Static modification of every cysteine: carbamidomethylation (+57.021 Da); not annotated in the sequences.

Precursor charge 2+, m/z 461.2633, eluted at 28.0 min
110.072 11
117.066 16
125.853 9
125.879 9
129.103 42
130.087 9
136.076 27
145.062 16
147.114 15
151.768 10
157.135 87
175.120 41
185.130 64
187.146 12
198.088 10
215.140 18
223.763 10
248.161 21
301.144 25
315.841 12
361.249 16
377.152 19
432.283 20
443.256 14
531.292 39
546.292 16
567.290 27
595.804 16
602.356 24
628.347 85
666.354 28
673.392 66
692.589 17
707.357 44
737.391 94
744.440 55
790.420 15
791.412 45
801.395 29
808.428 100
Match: IAASM[+15.9949]ALTK, probability 99%
PTMs: oxidation on M5
Calculated monoisotopic mass: 920.5001 Da
Intensity explained: 56%
Bonds covered: 7 of 8
Precursor neutral mass: 920.512 Da
Residues the ladder does not order: S4-M5
Ion assignments: 808.428: y8, 737.391: y7, 157.135: a2, 673.392: y7-CH4SO, 185.130: b2, 791.412: y8-NH3, 129.103: y1-H2O, 666.354: y6, 602.356: y6-CH4SO, 248.161: y2, 432.283: y4, 377.152: int. AASM[+15.9949], 215.140: int. LT, 361.249: y3, 790.420: y8-H2O, 147.114: y1, 187.146: int. LT-CO, 130.087: y1-NH3

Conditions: Proteins were subjected to digestion with trypsin. Run on Orbitrap Fusion Lumos, fragmented with HCD.